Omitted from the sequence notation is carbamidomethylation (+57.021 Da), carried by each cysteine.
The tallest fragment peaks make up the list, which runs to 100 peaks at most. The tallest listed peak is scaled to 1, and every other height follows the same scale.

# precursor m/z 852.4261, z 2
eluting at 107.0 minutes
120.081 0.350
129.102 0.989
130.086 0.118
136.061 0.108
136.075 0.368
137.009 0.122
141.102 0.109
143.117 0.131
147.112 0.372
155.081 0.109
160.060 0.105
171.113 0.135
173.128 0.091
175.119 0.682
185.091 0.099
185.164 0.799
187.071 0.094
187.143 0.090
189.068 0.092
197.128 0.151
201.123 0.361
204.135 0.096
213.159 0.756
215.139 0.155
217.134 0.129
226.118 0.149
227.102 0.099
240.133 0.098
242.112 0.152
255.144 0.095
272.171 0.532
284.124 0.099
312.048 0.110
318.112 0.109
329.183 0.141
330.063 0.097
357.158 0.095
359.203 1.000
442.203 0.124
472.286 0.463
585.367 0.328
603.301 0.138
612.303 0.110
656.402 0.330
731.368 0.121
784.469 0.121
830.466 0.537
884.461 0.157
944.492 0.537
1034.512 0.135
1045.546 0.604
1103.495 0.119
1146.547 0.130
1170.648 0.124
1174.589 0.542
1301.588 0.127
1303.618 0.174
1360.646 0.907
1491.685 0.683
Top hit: IVMGEETCQALLSPR
Reliability: 0.99
Also possible: none close
Modified residues: only the fixed ones
Chemical formula: C71H122N20O24S2
Calculated monoisotopic mass: 1702.8382 Da
Error: -0.3 ppm
Explained intensity: 59%
Organism: Macaca mulatta
Precursor neutral mass: 1702.838 Da
Fragment annotation: [(175.119, "y(1)"), (272.171, "y(2)"), (359.203, "y(3)"), (472.286, "y(4)"), (585.367, "y(5)"), (656.402, "y(6)"), (784.469, "y(7)"), (944.492, "y(8)"), (1045.546, "y(9)"), (1174.589, "y(10)"), (1303.618, "y(11)"), (1360.646, "y(12)"), (1491.685, "y(13)"), (213.159, "b(2)"), (255.144, "y(2)-NH3"), (185.164, "a(2)"), (173.128, "internal-LS-CO"), (185.091, "internal-SP"), (187.071, "internal-GE"), (189.068, "internal-MG"), (201.123, "internal-LS"), (318.112, "internal-MGE")]

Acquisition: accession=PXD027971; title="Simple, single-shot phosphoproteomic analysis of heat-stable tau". Species in the dataset: Macaca mulatta and Rattus norvegicus. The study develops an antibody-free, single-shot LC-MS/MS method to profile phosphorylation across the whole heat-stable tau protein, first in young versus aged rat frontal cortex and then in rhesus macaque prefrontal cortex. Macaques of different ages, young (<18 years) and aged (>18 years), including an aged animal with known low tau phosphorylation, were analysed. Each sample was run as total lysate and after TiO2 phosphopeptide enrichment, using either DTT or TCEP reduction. Experimental condition: material: dorsolateral prefrontal cortex; time: 28.6 years of age; age group: aged; extract: heat-stable fraction, total lysate (unenriched). Cleaved with trypsin. Measured on Q Exactive.